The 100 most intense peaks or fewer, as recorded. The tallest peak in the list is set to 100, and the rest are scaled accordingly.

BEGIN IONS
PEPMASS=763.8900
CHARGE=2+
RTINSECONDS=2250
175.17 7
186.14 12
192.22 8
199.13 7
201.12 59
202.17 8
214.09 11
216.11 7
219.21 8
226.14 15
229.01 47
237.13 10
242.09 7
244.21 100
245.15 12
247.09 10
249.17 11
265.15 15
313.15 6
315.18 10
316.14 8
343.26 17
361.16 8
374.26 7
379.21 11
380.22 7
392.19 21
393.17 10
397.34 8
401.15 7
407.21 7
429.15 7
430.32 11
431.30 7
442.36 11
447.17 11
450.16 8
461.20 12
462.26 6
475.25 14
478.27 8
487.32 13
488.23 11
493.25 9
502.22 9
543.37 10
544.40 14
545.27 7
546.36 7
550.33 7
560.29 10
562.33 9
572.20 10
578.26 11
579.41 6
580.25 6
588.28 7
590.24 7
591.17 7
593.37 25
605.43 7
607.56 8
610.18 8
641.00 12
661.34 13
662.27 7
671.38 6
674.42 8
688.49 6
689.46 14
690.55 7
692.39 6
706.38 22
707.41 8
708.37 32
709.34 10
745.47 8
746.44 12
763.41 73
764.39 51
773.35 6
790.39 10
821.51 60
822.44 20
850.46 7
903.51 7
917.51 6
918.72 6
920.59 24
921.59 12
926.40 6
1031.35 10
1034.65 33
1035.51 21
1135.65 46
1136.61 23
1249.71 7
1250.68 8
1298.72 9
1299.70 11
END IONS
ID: DLYTNVIDYSVPK (confidence 0.99)
Calculated mass: 1525.7664 Da; Precursor error: -0.6 ppm; Explained intensity: 47%; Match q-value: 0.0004; Neutral mass: 1525.765 Da; Residues the ladder does not order: D1-L2, P12-K13
Peak assignments:
y2: 244.21
y7: 821.51
a2: 201.12
b2: 229.01
y10: 1135.65
y9: 1034.65
y6: 708.37
y5: 593.37
y8: 920.59
y10 iso1: 1136.61
b6: 706.38
y9 iso1: 1035.51
b3: 392.19
y7 iso1: 822.44
y3: 343.26
y2-H2O: 226.14
b4-H2O: 475.25
y8 iso1: 921.59
y4: 430.32
y6 iso1: 709.34
y11: 1298.72
b4: 493.25
b6 iso1: 707.41
b5-NH3: 590.24
b3-H2O: 374.26
y8-NH3: 903.51
b6-H2O: 688.49
b8-NH3: 917.51

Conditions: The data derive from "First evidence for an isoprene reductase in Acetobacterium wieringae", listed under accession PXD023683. Experimental condition: organism: enrichment culture (Acetobacterium wieringae and Comamonas sp.); material: cells; medium: H2/bicarbonate minimal medium; treatment: no isoprene; time: 10 days. The protease here was trypsin. The spectra come from Orbitrap Fusion Lumos, and fragmentation was by HCD. Low-resolution MS/MS; allow 0.5 m/z on fragment masses.